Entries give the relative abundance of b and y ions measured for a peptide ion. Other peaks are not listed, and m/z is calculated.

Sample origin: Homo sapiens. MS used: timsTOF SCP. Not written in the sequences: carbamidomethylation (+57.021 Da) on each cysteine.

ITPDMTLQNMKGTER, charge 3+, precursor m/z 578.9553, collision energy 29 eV
pico 304.162 intens. 50 y2
pico 462.231 intens. 67 y4
pico 482.237 intens. 86 y8++
pico 538.779 intens. 71 y9++
pico 558.259 intens. 40 b5
pico 589.303 intens. 70 y10++
pico 590.326 intens. 41 y5
pico 654.824 intens. 85 y11++
pico 712.337 intens. 100 y12++
pico 721.366 intens. 64 y6
pico 760.863 intens. 43 y13++
pico 811.387 intens. 23 y14++
pico 835.409 intens. 36 y7
pico 963.468 intens. 51 y8
pico 1076.552 intens. 39 y9

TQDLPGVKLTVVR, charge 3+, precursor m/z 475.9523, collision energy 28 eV
pico 230.114 intens. 60 b2
pico 274.187 intens. 32 y2
pico 345.140 intens. 61 b3
pico 373.256 intens. 34 y3
pico 436.290 intens. 65 y8++
pico 458.225 intens. 46 b4
pico 474.303 intens. 62 y4
pico 484.816 intens. 100 y9++
pico 541.358 intens. 28 y10++
pico 587.388 intens. 26 y5
pico 598.872 intens. 53 y11++
pico 662.901 intens. 78 y12++
pico 715.482 intens. 50 y6
pico 814.551 intens. 31 y7
pico 871.572 intens. 19 y8
pico 968.625 intens. 43 y9
pico 1053.594 intens. 17 b10

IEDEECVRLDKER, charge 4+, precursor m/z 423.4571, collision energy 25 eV
pico 304.162 intens. 84 y2
pico 358.161 intens. 80 b3
pico 408.738 intens. 100 y6++
pico 432.257 intens. 83 y3
pico 458.272 intens. 60 y7++
pico 538.287 intens. 82 y8++
pico 547.283 intens. 48 y4
pico 602.809 intens. 59 y9++
pico 660.367 intens. 74 y5
pico 667.330 intens. 54 y10++
pico 724.844 intens. 42 y11++

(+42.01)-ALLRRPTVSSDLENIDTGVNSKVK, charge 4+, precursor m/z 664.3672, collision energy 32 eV
pico 374.276 intens. 42 y3
pico 416.748 intens. 49 y8++
pico 461.308 intens. 80 y4
pico 474.261 intens. 8 y9++
pico 475.301 intens. 22 b8++
pico 530.803 intens. 8 y10++
pico 575.351 intens. 51 y5
pico 587.825 intens. 77 y11++
pico 619.846 intens. 100 b11++
pico 676.388 intens. 58 b12++
pico 731.441 intens. 46 y7
pico 740.910 intens. 50 b13++
pico 797.931 intens. 75 b14++
pico 832.489 intens. 39 y8
pico 947.516 intens. 8 y9
pico 1254.674 intens. 18 b23++

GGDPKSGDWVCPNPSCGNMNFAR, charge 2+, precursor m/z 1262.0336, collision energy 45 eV
pico 455.225 intens. 97 b5
pico 507.267 intens. 63 y4
pico 542.257 intens. 66 b6
pico 638.308 intens. 76 y5
pico 714.305 intens. 56 b8
pico 900.385 intens. 100 b9
pico 999.453 intens. 31 b10

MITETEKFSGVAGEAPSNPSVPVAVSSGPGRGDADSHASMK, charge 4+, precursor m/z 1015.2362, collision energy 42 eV
pico 365.185 intens. 50 y3
pico 475.222 intens. 81 b4
pico 587.767 intens. 66 y11++
pico 647.821 intens. 49 b12++
pico 660.313 intens. 38 y6
pico 676.332 intens. 97 b13++
pico 740.853 intens. 100 b14++
pico 775.340 intens. 76 y7
pico 776.372 intens. 64 b15++
pico 829.881 intens. 30 y17++
pico 846.377 intens. 54 y8
pico 963.460 intens. 49 y20++
pico 980.476 intens. 11 b8
pico 1067.508 intens. 46 b9
pico 1105.037 intens. 40 y23++
pico 1124.529 intens. 23 b10

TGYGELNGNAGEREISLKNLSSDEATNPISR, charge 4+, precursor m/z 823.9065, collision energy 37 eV
pico 322.140 intens. 67 b3
pico 379.161 intens. 59 b4
pico 472.288 intens. 83 y4
pico 586.331 intens. 73 y5
pico 687.378 intens. 27 y6
pico 724.824 intens. 58 b14++
pico 758.416 intens. 46 y7
pico 792.352 intens. 14 b8
pico 824.882 intens. 52 b16++
pico 866.447 intens. 74 y16++
pico 922.989 intens. 99 y17++
pico 1002.485 intens. 65 y9
pico 1089.517 intens. 100 y10
pico 1176.549 intens. 59 y11

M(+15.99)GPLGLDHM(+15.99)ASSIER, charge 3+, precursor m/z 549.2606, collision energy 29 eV
pico 205.064 intens. 27 b2
pico 296.158 intens. 37 y5++
pico 302.117 intens. 31 b3
pico 304.162 intens. 13 y2
pico 405.195 intens. 60 y7++
pico 415.201 intens. 34 b4
pico 417.246 intens. 15 y3
pico 419.200 intens. 57 b8++
pico 472.222 intens. 12 b5
pico 473.724 intens. 57 y8++
pico 504.278 intens. 57 y4
pico 528.236 intens. 34 b10++
pico 531.238 intens. 49 y9++
pico 585.307 intens. 63 b6
pico 587.780 intens. 45 y10++
pico 591.310 intens. 86 y5
pico 616.290 intens. 62 y11++
pico 662.347 intens. 84 y6
pico 672.832 intens. 72 y12++
pico 700.333 intens. 17 b7
pico 721.359 intens. 100 y13++
pico 749.870 intens. 40 y14++
pico 809.382 intens. 24 y7
pico 946.441 intens. 23 y8
pico 1061.468 intens. 52 y9

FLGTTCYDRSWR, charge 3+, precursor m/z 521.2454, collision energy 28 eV
pico 261.160 intens. 15 b2
pico 302.669 intens. 29 y4++
pico 419.229 intens. 19 b4
pico 520.277 intens. 43 b5
pico 521.730 intens. 30 y7++
pico 572.254 intens. 13 y8++
pico 604.331 intens. 8 y4
pico 622.777 intens. 20 y9++
pico 651.288 intens. 100 y10++
pico 707.830 intens. 26 y11++
pico 719.358 intens. 14 y5
pico 1042.452 intens. 5 y7

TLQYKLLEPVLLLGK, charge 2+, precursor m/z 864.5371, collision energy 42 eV
pico 215.139 intens. 61 b2
pico 317.218 intens. 64 y3
pico 343.198 intens. 29 b3
pico 430.302 intens. 100 y4
pico 506.261 intens. 33 b4
pico 543.386 intens. 55 y5
pico 642.455 intens. 86 y6
pico 739.508 intens. 44 y7
pico 747.440 intens. 55 b6
pico 860.524 intens. 47 b7
pico 981.634 intens. 97 y9
pico 989.567 intens. 11 b8
pico 1094.718 intens. 36 y10

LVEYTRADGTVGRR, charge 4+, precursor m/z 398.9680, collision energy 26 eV
pico 244.159 intens. 21 y4++
pico 294.682 intens. 14 y5++
pico 323.193 intens. 100 y6++
pico 331.220 intens. 10 y2
pico 381.711 intens. 23 b6++
pico 388.242 intens. 20 y3
pico 416.225 intens. 14 y8++
pico 417.229 intens. 18 b7++
pico 474.743 intens. 10 b8++
pico 487.310 intens. 18 y4
pico 494.276 intens. 21 y9++
pico 588.358 intens. 11 y5
pico 626.331 intens. 12 y11++
pico 645.379 intens. 5 y6
pico 690.853 intens. 14 y12++
pico 760.406 intens. 8 y7
pico 948.479 intens. 4 b8

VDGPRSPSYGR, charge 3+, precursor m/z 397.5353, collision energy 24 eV
pico 369.177 intens. 59 b4
pico 395.204 intens. 55 y3
pico 411.714 intens. 62 y7++
pico 460.241 intens. 17 y8++
pico 482.236 intens. 47 y4
pico 488.752 intens. 100 y9++
pico 525.278 intens. 46 b5
pico 546.265 intens. 74 y10++
pico 579.289 intens. 50 y5
pico 612.310 intens. 19 b6
pico 666.321 intens. 61 y6